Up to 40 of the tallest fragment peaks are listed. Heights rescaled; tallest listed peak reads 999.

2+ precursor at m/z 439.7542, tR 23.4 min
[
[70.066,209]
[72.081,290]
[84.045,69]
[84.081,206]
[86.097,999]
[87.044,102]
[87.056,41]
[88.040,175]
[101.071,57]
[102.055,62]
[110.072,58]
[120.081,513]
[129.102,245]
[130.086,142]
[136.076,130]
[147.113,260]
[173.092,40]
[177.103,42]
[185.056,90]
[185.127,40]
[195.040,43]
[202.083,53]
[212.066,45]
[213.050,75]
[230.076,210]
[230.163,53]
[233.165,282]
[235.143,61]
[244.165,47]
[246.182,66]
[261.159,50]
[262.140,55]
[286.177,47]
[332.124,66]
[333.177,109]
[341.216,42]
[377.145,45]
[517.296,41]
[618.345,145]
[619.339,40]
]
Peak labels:
- 84.081: imm(K-NH3)
- 86.097: imm(L/I)
- 88.040: imm(D)
- 120.081: imm(F)
- 129.102: y1-H2O
- 130.086: y1-NH3
- 147.113: y1
- 173.092: TA internal
- 185.127: AI internal
- 233.165: a2
- 261.159: b2
- 262.140: y2
- 286.177: TAI internal
- 333.177: y3
- 517.296: y5
- 618.345: y6
Hits:
1. LFTAIADK - 99%
Formula: C41H67N9O12
Precursor mass error: +3.3 ppm
Matched intensity: 63%
Backbone bonds with an ion: 5 of 7
Neutral mass: 877.494 Da

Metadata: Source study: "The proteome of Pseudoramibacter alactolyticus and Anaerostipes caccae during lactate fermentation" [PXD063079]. Species in the dataset: Anaerostipes caccae and Pseudoramibacter alactolyticus. Recorded for this sample: material: cells; time: mid-exponential phase. Protease used: trypsin. Acquired on Q Exactive with HCD.